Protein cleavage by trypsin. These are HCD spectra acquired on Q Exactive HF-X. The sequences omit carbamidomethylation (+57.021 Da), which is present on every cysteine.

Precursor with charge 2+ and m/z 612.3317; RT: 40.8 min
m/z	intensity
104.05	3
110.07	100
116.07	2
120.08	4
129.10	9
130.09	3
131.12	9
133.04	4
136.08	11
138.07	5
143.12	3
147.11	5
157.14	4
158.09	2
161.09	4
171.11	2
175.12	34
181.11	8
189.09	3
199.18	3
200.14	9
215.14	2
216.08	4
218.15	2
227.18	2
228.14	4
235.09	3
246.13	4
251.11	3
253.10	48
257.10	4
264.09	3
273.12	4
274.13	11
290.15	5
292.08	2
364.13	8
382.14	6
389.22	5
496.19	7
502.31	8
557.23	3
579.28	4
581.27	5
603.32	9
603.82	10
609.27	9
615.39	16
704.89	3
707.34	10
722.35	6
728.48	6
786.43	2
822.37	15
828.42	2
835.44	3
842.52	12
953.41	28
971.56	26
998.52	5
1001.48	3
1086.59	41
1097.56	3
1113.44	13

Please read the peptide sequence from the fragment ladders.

Precursor: m/z 612.3317; charge: 2+; neutral mass: 1222.649 Da.

y ladder (C-terminus first), start = water + proton (19.018):
y1 175.12: +156.10 = R
y2 290.15: +115.03 = D
y3 389.22: +99.07 = V
y4 502.31: +113.09 = L/I
y5 615.39: +113.08 = L/I
y6 728.48: +113.09 = L/I
y7 842.52: +114.04 = N
y8 971.56: +129.04 = E
y9 1086.59: +115.03 = D
Last y -> MH+ (whole peptide): 137.07 = H

The b series goes from the N-terminus, and its starting value is a proton (1.007):
b2 253.10: +252.09 = a mass that would fit D + H
b3 382.14: +129.04 = E
b4 496.19: +114.05 = N
b5 609.27: +113.08 = L/I
b6 722.35: +113.08 = L/I
b7 835.44: +113.09 = L/I
Beyond the last b ion, up to the whole peptide (MH+, less water): 370.21 = residues not identified by this step

For the matched peptide, HDENILLVDR, the calculated mass is 1222.631 Da. The mass differences alone cannot distinguish L from I.

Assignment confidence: 99%
Fragment matches: 175.12 -> y1 +R, 290.15 -> y2 +D, 389.22 -> y3 +V, 502.31 -> y4 +L, 615.39 -> y5 +L, 728.48 -> y6 +I, 842.52 -> y7 +N, 971.56 -> y8 +E, 1086.59 -> y9 +D, 253.10 -> b2 +HD, 382.14 -> b3 +E, 496.19 -> b4 +N, 609.27 -> b5 +I, 722.35 -> b6 +L, 835.44 -> b7 +L, 158.09 -> y1-NH3, 273.12 -> y2-NH3, 235.09 -> b2-H2O, 364.13 -> b3-H2O, 581.27 -> a5, 603.32 -> precursor-H2O 2+, 199.18 -> int IL-CO, 200.14 -> int NI-CO, 227.18 -> int IL, 228.14 -> int NI, 110.07 -> Imm-H, 603.82 -> precursor-H2O 2+ iso1